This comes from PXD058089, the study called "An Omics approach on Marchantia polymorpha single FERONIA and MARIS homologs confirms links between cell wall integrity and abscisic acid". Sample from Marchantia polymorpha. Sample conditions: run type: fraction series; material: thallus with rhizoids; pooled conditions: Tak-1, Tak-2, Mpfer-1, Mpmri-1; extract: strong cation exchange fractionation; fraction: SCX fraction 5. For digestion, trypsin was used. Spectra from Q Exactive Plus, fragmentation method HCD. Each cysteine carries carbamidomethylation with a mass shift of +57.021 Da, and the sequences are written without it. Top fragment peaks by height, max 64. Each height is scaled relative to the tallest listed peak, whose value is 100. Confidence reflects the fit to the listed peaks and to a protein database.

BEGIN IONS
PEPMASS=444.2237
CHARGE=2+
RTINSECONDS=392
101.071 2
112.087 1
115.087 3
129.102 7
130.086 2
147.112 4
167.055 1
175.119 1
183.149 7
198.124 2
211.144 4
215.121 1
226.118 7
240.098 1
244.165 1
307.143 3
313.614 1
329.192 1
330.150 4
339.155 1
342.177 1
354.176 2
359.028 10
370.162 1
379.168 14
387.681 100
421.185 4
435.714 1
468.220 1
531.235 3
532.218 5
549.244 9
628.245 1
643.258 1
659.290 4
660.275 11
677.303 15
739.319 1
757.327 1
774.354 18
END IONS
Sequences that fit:
- LPQQNCK | 99%
Formula: C36H62N12O12S | Theoretical neutral mass: 886.4331 Da | Precursor error: -0.3 ppm | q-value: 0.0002 | Source protein: GH16 domain-containing protein (Mp_3g20250, A0AAF6B2V4) | Location: 262-268 | Protein's organism: Marchantia polymorpha | Neutral mass: 886.433 Da
Fragment annotation: {"y1 +K": 147.112, "y2 +C": 307.143, "y3 +N": 421.185, "y4 +Q": 549.244, "y5 +Q": 677.303, "y5++": 339.155, "y6 +P": 774.354, "y6++": 387.681, "b2 +LP": 211.144, "y1-H2O": 129.102, "y1-NH3": 130.086, "y4-H2O": 531.235, "y4-NH3": 532.218, "y5-NH3": 660.275, "y6-NH3": 757.327, "y6-NH3++": 379.168, "a2": 183.149, "parent-NH3++": 435.714, "PQ-CO internal": 198.124, "PQ internal": 226.118, "PQQ internal": 354.176, "PQQN internal": 468.220, "PQQNC internal": 628.245, "Q immonium": 101.071}